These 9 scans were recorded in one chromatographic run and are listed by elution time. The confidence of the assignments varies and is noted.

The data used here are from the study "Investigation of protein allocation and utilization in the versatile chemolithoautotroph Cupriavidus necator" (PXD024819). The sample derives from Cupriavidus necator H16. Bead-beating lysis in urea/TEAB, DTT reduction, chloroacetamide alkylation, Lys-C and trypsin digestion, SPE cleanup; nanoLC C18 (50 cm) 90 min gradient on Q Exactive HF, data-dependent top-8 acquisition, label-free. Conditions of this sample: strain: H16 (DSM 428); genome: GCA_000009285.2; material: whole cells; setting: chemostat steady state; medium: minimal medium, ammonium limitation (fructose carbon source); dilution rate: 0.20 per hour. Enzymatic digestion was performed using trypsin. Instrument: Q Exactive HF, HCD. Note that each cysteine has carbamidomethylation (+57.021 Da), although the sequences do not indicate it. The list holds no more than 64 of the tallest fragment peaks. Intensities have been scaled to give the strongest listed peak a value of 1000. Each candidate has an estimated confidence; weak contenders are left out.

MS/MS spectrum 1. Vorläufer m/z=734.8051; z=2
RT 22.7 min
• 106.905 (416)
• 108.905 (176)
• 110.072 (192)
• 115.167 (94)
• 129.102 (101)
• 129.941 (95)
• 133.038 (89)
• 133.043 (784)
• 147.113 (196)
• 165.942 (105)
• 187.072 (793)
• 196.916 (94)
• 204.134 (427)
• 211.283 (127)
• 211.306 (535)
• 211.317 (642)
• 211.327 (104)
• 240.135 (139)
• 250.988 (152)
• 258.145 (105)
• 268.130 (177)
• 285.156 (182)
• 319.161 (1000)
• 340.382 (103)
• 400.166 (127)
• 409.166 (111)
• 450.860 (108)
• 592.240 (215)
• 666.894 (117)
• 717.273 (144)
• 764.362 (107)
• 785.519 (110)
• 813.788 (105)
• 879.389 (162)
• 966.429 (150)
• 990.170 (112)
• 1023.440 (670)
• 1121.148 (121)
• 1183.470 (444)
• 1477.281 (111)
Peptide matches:
1. EGVCGSDAM[Oxidation]NIN[Deamidated]GK 99%
Fragment matches:
- 147.113: y1
- 204.134: y2
- 319.161: y3
- 764.362: y7
- 879.389: y8
- 966.429: y9
- 1023.440: y10
- 1183.470: y11
- 592.240: y11++
- 187.072: b2
- 129.102: y1-H2O
- 268.130: b3-H2O
- 258.145: a3
- 133.043: imm(C(cam))

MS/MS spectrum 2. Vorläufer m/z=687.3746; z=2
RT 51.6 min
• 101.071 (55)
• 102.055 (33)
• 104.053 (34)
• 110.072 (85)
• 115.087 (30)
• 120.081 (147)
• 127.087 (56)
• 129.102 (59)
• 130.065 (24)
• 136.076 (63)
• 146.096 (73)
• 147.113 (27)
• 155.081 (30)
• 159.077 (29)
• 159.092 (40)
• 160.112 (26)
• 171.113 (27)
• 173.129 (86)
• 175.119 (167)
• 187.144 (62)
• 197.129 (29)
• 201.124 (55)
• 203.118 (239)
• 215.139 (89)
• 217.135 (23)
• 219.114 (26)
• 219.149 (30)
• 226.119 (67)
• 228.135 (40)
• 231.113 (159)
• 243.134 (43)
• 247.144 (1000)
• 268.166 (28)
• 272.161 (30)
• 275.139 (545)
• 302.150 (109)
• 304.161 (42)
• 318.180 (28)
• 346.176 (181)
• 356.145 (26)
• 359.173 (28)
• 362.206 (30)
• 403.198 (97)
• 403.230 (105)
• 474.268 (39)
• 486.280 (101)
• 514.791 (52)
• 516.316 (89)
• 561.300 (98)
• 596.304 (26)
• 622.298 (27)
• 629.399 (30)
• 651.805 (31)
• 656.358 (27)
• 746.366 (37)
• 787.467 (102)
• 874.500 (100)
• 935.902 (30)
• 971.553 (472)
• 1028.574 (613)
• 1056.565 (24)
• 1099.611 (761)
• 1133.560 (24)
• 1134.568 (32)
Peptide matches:
1. [Delta:H(2)C(2)]-TFAGPSTGIIVER 65%
Fragment matches:
- 175.119: y1
- 304.161: y2
- 403.230: y3
- 516.316: y4
- 629.399: y5
- 787.467: y7
- 874.500: y8
- 971.553: y9
- 486.280: y9++
- 1028.574: y10
- 514.791: y10++
- 1099.611: y11
- 275.139: b2
- 346.176: b3
- 403.198: b4
- 247.144: a2
- 318.180: a3
- 127.087: int GP-CO
- 155.081: int GP
- 159.077: int TG
- 171.113: int GI
- 219.114: int FA
- 226.119: int AGP
- 272.161: int TGI
- 102.055: imm(E)
- 120.081: imm(F)

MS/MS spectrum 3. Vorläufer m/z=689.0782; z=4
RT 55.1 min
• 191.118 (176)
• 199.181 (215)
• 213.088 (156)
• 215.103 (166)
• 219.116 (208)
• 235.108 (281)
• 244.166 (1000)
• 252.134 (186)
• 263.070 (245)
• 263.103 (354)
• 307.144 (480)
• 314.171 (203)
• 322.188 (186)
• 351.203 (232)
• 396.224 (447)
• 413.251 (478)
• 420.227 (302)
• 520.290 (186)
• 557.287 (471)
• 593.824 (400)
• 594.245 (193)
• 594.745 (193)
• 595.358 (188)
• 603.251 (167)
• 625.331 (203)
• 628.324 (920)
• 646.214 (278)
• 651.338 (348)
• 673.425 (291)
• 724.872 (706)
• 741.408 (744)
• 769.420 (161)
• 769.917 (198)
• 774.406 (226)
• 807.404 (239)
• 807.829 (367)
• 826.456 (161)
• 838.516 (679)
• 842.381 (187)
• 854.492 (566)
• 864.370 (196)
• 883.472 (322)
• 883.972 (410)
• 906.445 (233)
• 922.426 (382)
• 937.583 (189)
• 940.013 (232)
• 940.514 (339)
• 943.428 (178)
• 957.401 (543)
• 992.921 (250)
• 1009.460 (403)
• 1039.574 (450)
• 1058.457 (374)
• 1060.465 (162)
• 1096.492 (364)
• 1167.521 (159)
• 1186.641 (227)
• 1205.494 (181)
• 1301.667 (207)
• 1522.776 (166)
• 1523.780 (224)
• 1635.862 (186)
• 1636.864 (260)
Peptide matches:
1. KVGQPDCGTDM[Oxidation]VFDFGQLIAHICK isolated at M+1 99%
Fragment matches:
- 307.144: y2
- 420.227: y3
- 557.287: y4
- 628.324: y5
- 741.408: y6
- 854.492: y7
- 1039.574: y9
- 520.290: y9++
- 1186.641: y10
- 593.824: y10++
- 1301.667: y11
- 651.338: y11++
- 724.872: y12++
- 774.406: y13++
- 413.251: b4
- 625.331: b6
- 842.381: b8
- 943.428: b9
- 1058.457: b10
- 1205.494: b11
- 603.251: b11++
- 594.245: b11-H2O++
- 213.088: int PD
- 235.108: int FD-CO
- 263.070: int DM[Oxidation]
- 263.103: int FD
- 322.188: int IAH
- 646.214: int PDCGTD
- 594.745: b11-H2O++ 13C

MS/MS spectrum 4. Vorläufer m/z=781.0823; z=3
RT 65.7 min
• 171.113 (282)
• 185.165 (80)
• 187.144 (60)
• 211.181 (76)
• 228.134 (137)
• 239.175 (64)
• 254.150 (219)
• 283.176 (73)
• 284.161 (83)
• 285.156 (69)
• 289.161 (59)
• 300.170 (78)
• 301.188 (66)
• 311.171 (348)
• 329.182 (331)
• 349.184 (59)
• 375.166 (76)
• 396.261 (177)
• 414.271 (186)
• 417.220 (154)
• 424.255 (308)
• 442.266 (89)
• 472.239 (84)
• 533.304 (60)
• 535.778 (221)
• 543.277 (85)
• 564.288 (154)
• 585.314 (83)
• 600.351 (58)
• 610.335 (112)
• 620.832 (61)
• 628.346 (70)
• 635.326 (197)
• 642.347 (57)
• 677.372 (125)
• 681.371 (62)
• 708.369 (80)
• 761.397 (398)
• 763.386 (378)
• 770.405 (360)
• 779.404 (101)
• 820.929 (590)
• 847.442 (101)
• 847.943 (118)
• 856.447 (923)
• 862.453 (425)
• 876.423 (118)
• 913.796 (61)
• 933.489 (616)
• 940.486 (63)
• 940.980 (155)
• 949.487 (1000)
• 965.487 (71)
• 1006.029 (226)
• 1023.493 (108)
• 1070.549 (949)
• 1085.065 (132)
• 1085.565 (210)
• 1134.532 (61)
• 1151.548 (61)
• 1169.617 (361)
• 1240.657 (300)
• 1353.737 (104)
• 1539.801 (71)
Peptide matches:
1. GIGTLWATGELAVHAVQAFGAGGR isolated at M+2 99%
Fragment matches:
- 289.161: y3
- 417.220: y5
- 564.288: y6
- 635.326: y7
- 763.386: y8
- 862.453: y9
- 933.489: y10
- 1070.549: y11
- 535.778: y11++
- 1169.617: y12
- 585.314: y12++
- 1240.657: y13
- 620.832: y13++
- 1353.737: y14
- 677.372: y14++
- 1539.801: y16
- 770.405: y16++
- 820.929: y17++
- 856.447: y18++
- 949.487: y19++
- 1006.029: y20++
- 1085.065: y22++
- 171.113: b2
- 228.134: b3
- 329.182: b4
- 442.266: b5
- 628.346: b6
- 761.397: y16-H2O++
- 847.442: y18-H2O++
- 940.486: y19-H2O++
- 940.980: y19-NH3++
- 311.171: b4-H2O
- 424.255: b5-H2O
- 610.335: b6-H2O
- 681.371: b7-H2O
- 301.188: a4
- 414.271: a5
- 600.351: a6
- 300.170: int LW
- 847.943: y18-H2O++ 13C
- 1085.565: y22++ 13C

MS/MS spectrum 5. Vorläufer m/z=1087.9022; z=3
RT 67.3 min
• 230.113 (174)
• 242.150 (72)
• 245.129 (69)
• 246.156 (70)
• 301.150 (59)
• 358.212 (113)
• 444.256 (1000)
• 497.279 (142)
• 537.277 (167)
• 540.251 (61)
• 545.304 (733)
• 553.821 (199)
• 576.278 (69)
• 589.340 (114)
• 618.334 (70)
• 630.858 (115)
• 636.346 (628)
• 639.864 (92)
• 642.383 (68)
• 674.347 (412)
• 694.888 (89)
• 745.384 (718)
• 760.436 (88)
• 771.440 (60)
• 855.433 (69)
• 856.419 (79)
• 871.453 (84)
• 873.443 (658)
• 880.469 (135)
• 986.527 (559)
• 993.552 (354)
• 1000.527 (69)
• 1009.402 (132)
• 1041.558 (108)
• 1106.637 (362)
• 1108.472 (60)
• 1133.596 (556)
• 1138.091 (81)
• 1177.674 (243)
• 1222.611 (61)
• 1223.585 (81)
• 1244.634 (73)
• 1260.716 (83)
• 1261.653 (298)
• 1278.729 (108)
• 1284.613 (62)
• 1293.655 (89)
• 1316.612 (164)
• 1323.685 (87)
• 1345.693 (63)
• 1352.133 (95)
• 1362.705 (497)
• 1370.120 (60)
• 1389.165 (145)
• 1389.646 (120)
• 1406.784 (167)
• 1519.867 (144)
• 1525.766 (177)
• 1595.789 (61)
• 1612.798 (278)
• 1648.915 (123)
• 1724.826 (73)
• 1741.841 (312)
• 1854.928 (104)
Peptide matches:
1. ATVHQVPFLLATQIESYTQFLQAETPTAR isolated at M+1 99%
Fragment matches:
- 246.156: y2
- 444.256: y4
- 545.304: y5
- 674.347: y6
- 745.384: y7
- 873.443: y8
- 986.527: y9
- 1133.596: y10
- 1261.653: y11
- 1362.705: y12
- 1525.766: y13
- 1612.798: y14
- 1741.841: y15
- 1854.928: y16
- 537.277: b5
- 636.346: b6
- 880.469: b8
- 993.552: b9
- 497.279: b9++
- 1106.637: b10
- 553.821: b10++
- 1177.674: b11
- 589.340: b11++
- 1278.729: b12
- 639.864: b12++
- 1406.784: b13
- 1519.867: b14
- 760.436: b14++
- 1648.915: b15
- 1000.527: b18++
- 1138.091: b20++
- 855.433: y8-H2O
- 856.419: y8-NH3
- 1244.634: y11-NH3
- 1724.826: y15-NH3
- 618.334: b6-H2O
- 1260.716: b12-H2O
- 630.858: b12-H2O++
- 694.888: b13-H2O++
- 230.113: int TQ
- 242.150: int QI
- 245.129: int PF
- 301.150: int ATQ
- 358.212: int PFL

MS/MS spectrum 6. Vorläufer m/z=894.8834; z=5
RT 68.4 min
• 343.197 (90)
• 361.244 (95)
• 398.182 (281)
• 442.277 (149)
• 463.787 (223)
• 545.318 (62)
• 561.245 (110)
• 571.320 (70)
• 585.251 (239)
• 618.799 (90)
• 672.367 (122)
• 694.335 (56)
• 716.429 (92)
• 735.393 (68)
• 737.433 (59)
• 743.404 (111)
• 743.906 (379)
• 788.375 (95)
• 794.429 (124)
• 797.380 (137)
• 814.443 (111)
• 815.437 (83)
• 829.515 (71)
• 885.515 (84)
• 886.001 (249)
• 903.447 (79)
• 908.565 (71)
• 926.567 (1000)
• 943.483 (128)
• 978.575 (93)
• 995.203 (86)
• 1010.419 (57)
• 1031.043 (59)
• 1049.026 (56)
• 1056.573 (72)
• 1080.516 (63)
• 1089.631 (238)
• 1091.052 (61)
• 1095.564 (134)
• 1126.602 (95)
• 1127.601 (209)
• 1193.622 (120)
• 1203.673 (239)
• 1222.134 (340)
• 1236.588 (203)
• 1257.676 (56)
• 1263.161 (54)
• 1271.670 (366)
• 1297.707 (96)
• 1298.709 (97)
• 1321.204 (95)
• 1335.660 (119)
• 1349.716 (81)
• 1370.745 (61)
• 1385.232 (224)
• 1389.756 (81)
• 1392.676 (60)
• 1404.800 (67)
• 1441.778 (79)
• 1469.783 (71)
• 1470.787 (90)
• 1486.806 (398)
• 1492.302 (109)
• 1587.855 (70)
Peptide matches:
1. LLDGFRFEEEVGNSLVVREPVGVVGAITPWNYPLNQITLK isolated at M+1 99%
Fragment matches:
- 361.244: y3
- 716.429: y6
- 829.515: y7
- 926.567: y8
- 463.787: y8++
- 1089.631: y9
- 545.318: y9++
- 1203.673: y10
- 1389.756: y11
- 1486.806: y12
- 743.906: y12++
- 1587.855: y13
- 794.429: y13++
- 1236.588: b10
- 618.799: b10++
- 1335.660: b11
- 1392.676: b12
- 797.380: b14++
- 1031.043: b18++
- 1095.564: b19++
- 1193.622: b21++
- 1222.134: b22++
- 1271.670: b23++
- 1321.204: b24++
- 1349.716: b25++
- 1385.232: b26++
- 1441.778: b27++
- 1492.302: b28++
- 995.203: b28+++
- 1127.601: b31+++
- 908.565: y8-H2O
- 1469.783: y12-NH3
- 735.393: y12-NH3++
- 788.375: b14-H2O++
- 1263.161: b23-NH3++
- 343.197: int QIT
- 398.182: int PWN
- 561.245: int PWNY
- 1470.787: y12-NH3 13C

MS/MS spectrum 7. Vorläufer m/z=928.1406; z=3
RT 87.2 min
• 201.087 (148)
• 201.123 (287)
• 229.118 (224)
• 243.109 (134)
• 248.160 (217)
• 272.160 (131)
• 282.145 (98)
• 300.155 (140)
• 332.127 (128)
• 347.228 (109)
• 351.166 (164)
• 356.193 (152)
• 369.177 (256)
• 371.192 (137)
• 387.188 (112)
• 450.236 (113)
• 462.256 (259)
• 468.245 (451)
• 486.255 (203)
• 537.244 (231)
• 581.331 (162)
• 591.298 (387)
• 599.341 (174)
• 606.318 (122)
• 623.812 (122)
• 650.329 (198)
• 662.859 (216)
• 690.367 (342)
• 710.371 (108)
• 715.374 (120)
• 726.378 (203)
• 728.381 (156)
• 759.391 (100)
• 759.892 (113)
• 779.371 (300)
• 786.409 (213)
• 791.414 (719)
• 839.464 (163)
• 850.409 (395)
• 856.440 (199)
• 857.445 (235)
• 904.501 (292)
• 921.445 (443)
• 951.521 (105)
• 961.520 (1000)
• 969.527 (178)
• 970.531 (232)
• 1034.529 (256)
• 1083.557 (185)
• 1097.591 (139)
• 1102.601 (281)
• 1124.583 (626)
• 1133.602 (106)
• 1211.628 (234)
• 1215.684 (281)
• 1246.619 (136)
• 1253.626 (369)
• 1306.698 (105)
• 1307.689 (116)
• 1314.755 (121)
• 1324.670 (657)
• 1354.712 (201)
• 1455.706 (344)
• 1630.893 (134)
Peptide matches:
1. SALPSLELTDDIVYMVLAAEISM[Oxidation]QR isolated at M+1 90%
Fragment matches:
- 537.244: y4
- 650.329: y5
- 779.371: y6
- 850.409: y7
- 921.445: y8
- 1034.529: y9
- 1133.602: y10
- 272.160: b3
- 1354.712: b13
- 715.374: y6-CH4SO
- 786.409: y7-CH4SO
- 857.445: y8-CH4SO
- 970.531: y9-CH4SO
- 1246.619: y11-H2O
- 623.812: y11-H2O++

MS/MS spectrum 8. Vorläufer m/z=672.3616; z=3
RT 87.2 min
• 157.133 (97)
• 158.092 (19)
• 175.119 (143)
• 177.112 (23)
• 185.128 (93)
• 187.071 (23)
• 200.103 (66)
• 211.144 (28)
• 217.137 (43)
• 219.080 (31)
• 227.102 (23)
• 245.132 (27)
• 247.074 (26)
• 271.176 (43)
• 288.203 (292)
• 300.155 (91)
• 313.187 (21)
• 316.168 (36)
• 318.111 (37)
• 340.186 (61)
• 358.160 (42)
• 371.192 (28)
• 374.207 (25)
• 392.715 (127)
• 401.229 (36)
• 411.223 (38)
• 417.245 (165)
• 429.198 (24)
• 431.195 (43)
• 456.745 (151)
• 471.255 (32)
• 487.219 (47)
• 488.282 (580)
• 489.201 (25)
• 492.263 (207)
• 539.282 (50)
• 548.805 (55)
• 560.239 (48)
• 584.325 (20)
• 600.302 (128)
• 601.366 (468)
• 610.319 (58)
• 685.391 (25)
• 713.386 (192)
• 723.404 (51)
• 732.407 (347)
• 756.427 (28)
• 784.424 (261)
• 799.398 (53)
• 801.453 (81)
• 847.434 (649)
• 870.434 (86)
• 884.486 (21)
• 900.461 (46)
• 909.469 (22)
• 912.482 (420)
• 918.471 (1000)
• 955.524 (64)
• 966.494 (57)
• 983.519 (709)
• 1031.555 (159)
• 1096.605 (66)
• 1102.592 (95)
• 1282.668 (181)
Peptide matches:
1. LPYPELAQAIADMLAELR isolated at M+1 95%
Fragment matches:
- 175.119: y1
- 288.203: y2
- 417.245: y3
- 488.282: y4
- 601.366: y5
- 732.407: y6
- 847.434: y7
- 918.471: y8
- 1031.555: y9
- 1102.592: y10
- 211.144: b2
- 374.207: b3
- 471.255: b4
- 600.302: b5
- 713.386: b6
- 784.424: b7
- 912.482: b8
- 983.519: b9
- 1096.605: b10
- 1282.668: b12
- 158.092: y1-NH3
- 271.176: y2-NH3
- 900.461: y8-H2O
- 966.494: b9-NH3
- 685.391: a6
- 756.427: a7
- 884.486: a8
- 955.524: a9
- 157.133: int LA-CO
- 185.128: int LA
- 187.071: int AD
- 200.103: int AQ
- 217.137: int ML-CO
- 219.080: int DM-CO
- 227.102: int PE
- 245.132: int ML
- 247.074: int DM
- 300.155: int IAD
- 313.187: int LAQ
- 316.168: int MLA
- 318.111: int ADM
- 340.186: int PEL
- 371.192: int AIAD
- 411.223: int PELA
- 431.195: int IADM
- 487.219: int PYPE
- 539.282: int PELAQ
- 610.319: int PELAQA

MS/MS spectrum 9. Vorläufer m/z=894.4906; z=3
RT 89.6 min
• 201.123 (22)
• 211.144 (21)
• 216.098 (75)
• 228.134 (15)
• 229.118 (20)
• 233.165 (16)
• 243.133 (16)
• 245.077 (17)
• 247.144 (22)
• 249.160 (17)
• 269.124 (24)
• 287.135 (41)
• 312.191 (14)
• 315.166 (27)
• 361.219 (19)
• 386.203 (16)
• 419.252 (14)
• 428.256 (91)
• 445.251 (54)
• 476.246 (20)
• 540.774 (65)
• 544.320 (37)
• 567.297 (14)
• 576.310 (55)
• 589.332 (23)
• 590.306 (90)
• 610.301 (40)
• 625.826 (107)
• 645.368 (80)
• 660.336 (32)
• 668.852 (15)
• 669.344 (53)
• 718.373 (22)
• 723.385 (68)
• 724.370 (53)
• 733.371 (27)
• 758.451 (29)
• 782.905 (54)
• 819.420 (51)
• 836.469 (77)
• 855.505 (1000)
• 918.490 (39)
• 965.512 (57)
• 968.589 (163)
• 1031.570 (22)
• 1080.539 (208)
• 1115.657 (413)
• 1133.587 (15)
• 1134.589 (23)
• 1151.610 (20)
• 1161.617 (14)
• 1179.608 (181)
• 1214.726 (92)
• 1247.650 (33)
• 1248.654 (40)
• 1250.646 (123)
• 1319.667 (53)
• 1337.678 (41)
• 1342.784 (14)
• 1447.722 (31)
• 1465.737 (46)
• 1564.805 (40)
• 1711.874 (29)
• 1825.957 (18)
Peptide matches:
1. DLMLHIIEDVASQVFIPLTVGGGVR isolated at M+2 99%
Fragment matches:
- 445.251: y5
- 544.320: y6
- 645.368: y7
- 758.451: y8
- 855.505: y9
- 428.256: y9++
- 968.589: y10
- 1115.657: y11
- 1214.726: y12
- 1342.784: y13
- 229.118: b2
- 610.301: b5
- 723.385: b6
- 836.469: b7
- 965.512: b8
- 1080.539: b9
- 540.774: b9++
- 1179.608: b10
- 590.306: b10++
- 1250.646: b11
- 625.826: b11++
- 1337.678: b12
- 669.344: b12++
- 1465.737: b13
- 733.371: b13++
- 1564.805: b14
- 782.905: b14++
- 1711.874: b15
- 419.252: y9-H2O++
- 1319.667: b12-H2O
- 660.336: b12-H2O++
- 1447.722: b13-H2O
- 724.370: b13-H2O++
- 201.123: a2
- 1151.610: a10
- 211.144: int IP
- 216.098: int SQ
- 228.134: int QV
- 243.133: int IE
- 245.077: int ED
- 247.144: int VF
- 269.124: int ASQ-H2O
- 287.135: int ASQ
- 312.191: int PLT
- 315.166: int SQV
- 386.203: int VASQ